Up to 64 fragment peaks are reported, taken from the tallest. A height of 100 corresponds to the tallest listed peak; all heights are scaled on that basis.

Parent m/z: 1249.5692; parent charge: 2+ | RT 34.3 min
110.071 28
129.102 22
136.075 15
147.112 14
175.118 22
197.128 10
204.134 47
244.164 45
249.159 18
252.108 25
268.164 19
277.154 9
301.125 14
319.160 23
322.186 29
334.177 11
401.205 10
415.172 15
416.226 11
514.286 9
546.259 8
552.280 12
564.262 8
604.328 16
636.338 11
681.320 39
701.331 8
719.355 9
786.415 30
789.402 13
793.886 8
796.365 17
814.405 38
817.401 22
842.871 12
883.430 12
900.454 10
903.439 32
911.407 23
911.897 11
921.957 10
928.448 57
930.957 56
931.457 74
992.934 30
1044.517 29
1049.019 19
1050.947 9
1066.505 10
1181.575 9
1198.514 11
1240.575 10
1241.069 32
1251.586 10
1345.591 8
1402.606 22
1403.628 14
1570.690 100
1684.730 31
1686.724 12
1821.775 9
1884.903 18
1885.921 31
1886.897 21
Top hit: LTALDYHNPAGFNC[Carbamidomethyl]KDETEFR
ID confidence: very high
Mods: carbamidomethylation on C14; Formula: C109H160N30O36S; Calculated mass: 2497.1332 Da; Error: -3.8 ppm; Bonds covered: 11 of 20; Measured neutral mass: 2497.124 Da
What each peak is:
mz,ion
175.118,y1
322.186,y2
552.280,y4
681.320,y5
1198.514,y9
1345.591,y10
1402.606,y11
1570.690,y13
1684.730,y14
842.871,y14^2
1821.775,y15
911.407,y15^2
992.934,y16^2
514.286,b5
814.405,b7
928.448,b8
197.128,b2-18
268.164,b3-18
786.415,a7
900.454,a8
1240.575,p-18^2
1241.069,p-17^2
252.108,internal-HN
401.205,internal-TALD
415.172,internal-YHN
110.071,immonium H
136.075,immonium Y

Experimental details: The sample was taken from Homo sapiens. Sample details: run type: fraction series; strain: HCCLM3; material: cells; health: hepatocellular carcinoma; method: Q Exactive, data-dependent LC-MS/MS. Fragmentation method: HCD.